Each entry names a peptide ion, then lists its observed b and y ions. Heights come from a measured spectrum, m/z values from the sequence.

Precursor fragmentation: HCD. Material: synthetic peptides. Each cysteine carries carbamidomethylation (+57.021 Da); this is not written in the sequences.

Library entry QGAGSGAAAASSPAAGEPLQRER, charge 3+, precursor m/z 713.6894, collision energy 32
[175.119,13] y1; [186.087,8] b2; [257.124,49] b3; [399.733,7] y6^2; [528.283,3] y9^2;
[612.328,22] y11^2; [655.844,16] y12^2; [699.360,42] y13^2; [734.879,66] y14^2; [770.397,100] y15^2;
[798.458,15] y6; [805.916,42] y16^2; [941.972,52] y20^2

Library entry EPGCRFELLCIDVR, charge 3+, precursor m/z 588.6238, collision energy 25
[175.119,3] y1; [227.103,1] b2; [251.653,3] y4^2; [274.187,31] y2; [284.124,1] b3;
[331.668,18] y5^2; [374.166,1] b6^2; [388.210,13] y6^2; [389.214,17] y3; [438.687,1] b7^2;
[444.752,3] y7^2; [495.229,1] b8^2; [502.298,30] y4; [509.273,1] y8^2; [551.771,2] b9^2;
[582.808,1] y9^2; [631.786,1] b10^2; [660.858,3] y10^2; [662.329,100] y5; [688.328,1] b11^2;
[740.874,1] y11^2; [745.842,1] b12^2; [747.324,1] b6; [769.384,12] y12^2; [775.413,33] y6;
[817.911,2] y13^2; [876.367,1] b7; [888.497,11] y7; [989.451,1] b8; [1017.540,2] y8;
[1102.535,1] b9; [1164.608,1] y9

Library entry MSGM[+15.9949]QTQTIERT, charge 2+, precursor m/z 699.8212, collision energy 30
[219.080,16] b2; [276.101,31] b3; [276.167,47] y2; [405.209,79] y3; [423.137,22] b4;
[488.757,6] y8^2; [518.293,49] y4; [551.195,8] b5; [562.274,12] y9^2; [590.785,6] y10^2;
[619.341,100] y5; [640.292,11] b11^2; [652.243,7] b6; [747.400,85] y6; [848.447,96] y7;
[976.506,64] y8; [1123.541,5] y9; [1180.563,24] y10; [1267.595,12] y11

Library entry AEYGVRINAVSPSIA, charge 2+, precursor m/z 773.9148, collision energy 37
[201.087,53] b2; [203.139,77] y2; [290.171,19] y3; [364.150,7] b3; [387.224,100] y4;
[421.172,13] b4; [452.238,6] b8^2; [474.256,20] y5; [487.756,12] b9^2; [520.240,7] b5;
[580.807,3] b11^2; [629.333,2] b12^2; [676.341,21] b6; [729.391,2] b14^2; [789.425,6] b7;
[903.468,20] b8; [974.505,59] b9; [1027.589,6] y10; [1073.574,66] b10; [1160.606,72] b11;
[1183.679,4] y12; [1257.659,1] b12; [1344.691,18] b13; [1346.743,3] y13

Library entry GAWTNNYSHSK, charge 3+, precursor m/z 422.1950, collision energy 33
[129.066,80] b2; [147.113,24] y1; [186.106,2] y3^2; [229.622,5] y4^2; [234.145,52] y2;
[311.153,8] y5^2; [315.145,6] b3; [371.204,60] y3; [416.193,5] b4; [425.196,14] y7^2;
[458.236,100] y4; [475.720,24] y8^2; [516.220,5] b9^2; [621.299,59] y5; [735.342,55] y6;
[849.385,51] y7; [950.433,41] y8

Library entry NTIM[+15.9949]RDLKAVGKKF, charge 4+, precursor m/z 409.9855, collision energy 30
[166.086,100] y1; [216.098,5] b2; [289.687,8] y5^2; [294.181,20] y2; [297.532,32] y8^3;
[325.205,20] y6^2; [389.253,21] y7^2; [436.920,26] y11^3; [445.795,43] y8^2; [474.615,27] y12^3;
[479.298,39] y4; [508.297,23] y13^3; [578.366,16] y5; [649.403,39] y6

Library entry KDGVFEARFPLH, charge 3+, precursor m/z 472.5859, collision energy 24
[156.077,61] y1; [244.129,6] b2; [269.161,2] y2; [366.214,4] y3; [370.714,51] y6^2;
[400.219,1] b4; [435.235,1] y7^2; [452.238,2] b8^2; [508.769,13] y8^2; [513.282,3] y4;
[525.772,3] b9^2; [547.287,1] b5; [558.303,3] y9^2; [574.298,5] b10^2; [586.814,35] y10^2;
[630.840,75] b11^2; [644.328,100] y11^2; [676.330,13] b6; [740.420,4] y6; [869.463,2] y7;
[1016.531,3] y8

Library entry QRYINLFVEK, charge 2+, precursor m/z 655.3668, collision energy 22
[147.113,54] y1; [276.155,100] y2; [285.167,9] b2; [375.224,33] y3; [394.724,9] b6^2;
[468.259,33] b7^2; [517.793,22] b8^2; [522.292,19] y4; [582.314,19] b9^2; [635.376,14] y5;
[675.357,15] b5; [935.510,56] b7; [1025.567,15] y8; [1034.578,100] b8; [1163.621,93] b9

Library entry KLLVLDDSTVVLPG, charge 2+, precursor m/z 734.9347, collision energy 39
[173.092,100] y2; [242.186,2] b2; [286.176,6] y3; [355.270,4] b3; [399.242,1] b7^2;
[454.339,8] b4; [567.423,6] b5; [682.450,4] b6; [797.477,5] b7; [884.509,2] b8;
[985.556,10] b9; [1084.625,11] b10; [1183.693,4] b11

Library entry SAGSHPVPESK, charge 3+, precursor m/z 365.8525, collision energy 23
[147.113,3] y1; [159.076,19] b2; [234.145,18] y2; [328.684,5] y6^2; [397.214,13] y7^2;
[440.730,4] y8^2; [460.240,26] y4; [469.241,100] y9^2; [504.759,38] y10^2; [559.309,1] y5;
[636.310,3] b7; [656.361,28] y6